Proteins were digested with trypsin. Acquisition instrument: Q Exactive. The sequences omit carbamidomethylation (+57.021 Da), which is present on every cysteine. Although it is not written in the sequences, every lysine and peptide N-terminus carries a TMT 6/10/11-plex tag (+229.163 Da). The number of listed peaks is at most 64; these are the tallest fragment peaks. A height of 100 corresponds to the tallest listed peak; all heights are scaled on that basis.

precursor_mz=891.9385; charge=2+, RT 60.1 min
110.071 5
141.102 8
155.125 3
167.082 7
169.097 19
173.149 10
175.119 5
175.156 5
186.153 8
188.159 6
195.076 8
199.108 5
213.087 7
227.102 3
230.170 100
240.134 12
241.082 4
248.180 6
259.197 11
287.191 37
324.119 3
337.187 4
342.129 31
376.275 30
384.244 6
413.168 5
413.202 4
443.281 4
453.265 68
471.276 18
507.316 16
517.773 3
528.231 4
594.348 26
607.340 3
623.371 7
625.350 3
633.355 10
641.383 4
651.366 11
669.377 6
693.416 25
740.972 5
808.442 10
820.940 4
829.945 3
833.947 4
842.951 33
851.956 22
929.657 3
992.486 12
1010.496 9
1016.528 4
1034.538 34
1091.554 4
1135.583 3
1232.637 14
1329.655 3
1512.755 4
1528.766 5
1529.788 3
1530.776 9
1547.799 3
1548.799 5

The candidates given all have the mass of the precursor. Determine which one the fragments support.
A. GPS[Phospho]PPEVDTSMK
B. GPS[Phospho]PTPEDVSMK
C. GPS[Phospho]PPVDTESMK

B: GPS[Phospho]PTPEDVSMK. A count of matched b and y ions gives 7 for A, 11 for B and 7 for C.

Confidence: 90%
Also possible: GPSPT[Phospho]PEDVSMK (confidence 5%)
Matched peaks, assuming the first:
376.275 y1
507.316 y2
594.348 y3
693.416 y4
808.442 y5
1034.538 y7
517.773 y7^2
1135.583 y8
1232.637 y9
287.191 b1
384.244 b2
1016.528 y7-18
453.265 b3-98
651.366 b5-98
992.486 b8-98
1091.554 b9-98
259.197 a1
842.951 p-98^2
199.108 int. PT
227.102 int. PE
324.119 int. PED-18
342.129 int. PED
528.231 int. PEDVS
230.170 intact tag